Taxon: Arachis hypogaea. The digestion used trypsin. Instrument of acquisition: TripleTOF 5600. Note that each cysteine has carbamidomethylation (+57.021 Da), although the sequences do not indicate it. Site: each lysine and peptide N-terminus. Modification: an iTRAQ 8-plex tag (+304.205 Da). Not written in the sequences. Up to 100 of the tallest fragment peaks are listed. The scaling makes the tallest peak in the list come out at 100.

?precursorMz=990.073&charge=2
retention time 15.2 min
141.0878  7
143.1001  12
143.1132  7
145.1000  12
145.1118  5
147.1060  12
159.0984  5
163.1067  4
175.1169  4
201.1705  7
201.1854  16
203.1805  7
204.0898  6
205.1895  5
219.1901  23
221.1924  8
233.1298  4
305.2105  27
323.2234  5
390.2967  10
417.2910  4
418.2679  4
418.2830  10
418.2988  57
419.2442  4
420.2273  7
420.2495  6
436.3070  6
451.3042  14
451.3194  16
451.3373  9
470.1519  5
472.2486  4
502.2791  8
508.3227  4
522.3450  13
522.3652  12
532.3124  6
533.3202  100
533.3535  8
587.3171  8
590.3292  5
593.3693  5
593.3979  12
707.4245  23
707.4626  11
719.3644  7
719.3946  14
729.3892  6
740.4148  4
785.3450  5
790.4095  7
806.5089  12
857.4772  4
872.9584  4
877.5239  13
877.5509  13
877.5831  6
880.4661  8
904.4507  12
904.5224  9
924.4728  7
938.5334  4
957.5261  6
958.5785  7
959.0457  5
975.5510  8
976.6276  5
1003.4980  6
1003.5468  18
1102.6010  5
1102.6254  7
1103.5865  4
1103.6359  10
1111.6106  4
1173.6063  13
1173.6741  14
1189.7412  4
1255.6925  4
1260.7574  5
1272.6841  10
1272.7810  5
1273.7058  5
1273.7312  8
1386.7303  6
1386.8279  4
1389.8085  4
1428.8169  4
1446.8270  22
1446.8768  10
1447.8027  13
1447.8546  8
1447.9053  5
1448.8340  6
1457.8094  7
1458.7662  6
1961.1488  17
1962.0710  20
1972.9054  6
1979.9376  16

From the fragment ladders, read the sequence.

Since the precursor at m/z 990.073 has charge 2+, its neutral mass is 1978.131 Da.

y series, C-terminal end first, starting from the mass of water plus a proton (19.018):
y1 451.3194: +432.3016 = K(+304.21)
y2 522.3652: +71.0458 = A
y3 593.3979: +71.0327 = A
y4 707.4245: +114.0266 = N
y5 806.5089: +99.0844 = V
y6 877.5509: +71.0420 = A
y7 976.6276: +99.0767 = V
y9 1189.7412: +213.1136 = a gap that could be G + R, or N + V
y11 1389.8085: +200.0673 = a gap that could be A + E
y12 1446.8270: +57.0185 = G
The gap from the last y ion to the whole peptide (MH+) is 532.31, which corresponds to a gap that could be D + L/I, or E + V, or M + P, after taking off the terminal +304.21

Reading from the N-terminal end, the b series starts at a proton (1.007):
b1 418.2988: +417.2915 = L/I with the terminal +304.21
b2 533.3202: +115.0214 = tentatively D
b? 719.3946: +186.0744 = a gap that could be W, or A + D, or E + G
b? 1003.5468: +284.1522 = a gap that could be Q + R
b? 1102.6010: +99.0542 = V
b? 1386.7303: +284.1293 = a gap that could be F + H
From the last b ion up to MH+ less water: 574.40 = a stretch of undetermined residues

From b 719.3946, y 1389.8085 and the neutral mass: 129.06 = E
From b 719.3946, y 1189.7412 and the neutral mass: 71.01 = A

The steps fix L<gap 115.0214>GEA<gap 213.1136>VAVNAAK, where a mass stands for residues that they leave open. L stands for leucine or isoleucine, which have the same mass.

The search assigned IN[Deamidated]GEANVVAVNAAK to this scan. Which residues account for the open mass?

- N[Deamidated]: calculated 115.027, observed 115.0214
- NV: calculated 213.111, observed 213.1136
Its calculated mass is 1978.131 Da, and the precursor gives 1978.131.

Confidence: 0.99
Peaks accounted for: 390.2967 is a1, 418.2988 is b1, 451.3194 is y1, 522.3652 is y2, 533.3202 is b2, 593.3979 is y3, 707.4245 is y4, 719.3946 is b4, 790.4095 is b5, 806.5089 is y5, 877.5509 is y6, 904.4507 is b6, 975.5510 is a7, 976.6276 is y7, 1003.5468 is b7, 1102.6010 is b8, 1189.7412 is y9, 1255.6925 is b10-NH3, 1260.7574 is y10, 1386.7303 is b11, 1389.8085 is y11, 1428.8169 is y12-H2O, 1446.8270 is y12, 1457.8094 is b12